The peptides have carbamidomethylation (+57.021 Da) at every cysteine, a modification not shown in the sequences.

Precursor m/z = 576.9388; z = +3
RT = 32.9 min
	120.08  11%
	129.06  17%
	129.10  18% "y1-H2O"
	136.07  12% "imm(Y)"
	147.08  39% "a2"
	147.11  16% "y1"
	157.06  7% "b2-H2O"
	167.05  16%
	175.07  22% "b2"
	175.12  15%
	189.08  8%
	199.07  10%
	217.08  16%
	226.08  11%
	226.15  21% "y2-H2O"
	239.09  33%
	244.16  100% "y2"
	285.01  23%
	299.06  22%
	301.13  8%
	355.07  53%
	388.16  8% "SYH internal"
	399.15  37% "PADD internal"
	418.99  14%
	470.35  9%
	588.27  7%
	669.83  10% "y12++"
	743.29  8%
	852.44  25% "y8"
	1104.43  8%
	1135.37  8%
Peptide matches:
- SSSEVSYHPLPADDPK, fairly confident
PTMs: none; Chemical formula: C75H113N19O28; Precursor mass error: -3.3 ppm; Matched intensity: 51%; Backbone bonds with an ion: 5 of 15; Taxon: Nitrospira moscoviensis; Neutral mass: 1727.795 Da; Order not fixed by the main ion series: S3-E4, V5-H8, P9-D14

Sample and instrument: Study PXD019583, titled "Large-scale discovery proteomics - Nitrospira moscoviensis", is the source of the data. Sample source (organism): Nitrospira moscoviensis. Recorded for this sample: run type: fraction series; strain: M-1; genome: NZ_CP011801.1; material: cells; medium: NOB mineral salts medium with nitrite; setting: membrane bioreactor, steady state; extract: soluble protein fraction, high pH reversed-phase fractionated; fraction: high pH fraction 8. Proteins were subjected to digestion with trypsin. Which instrument? Q Exactive.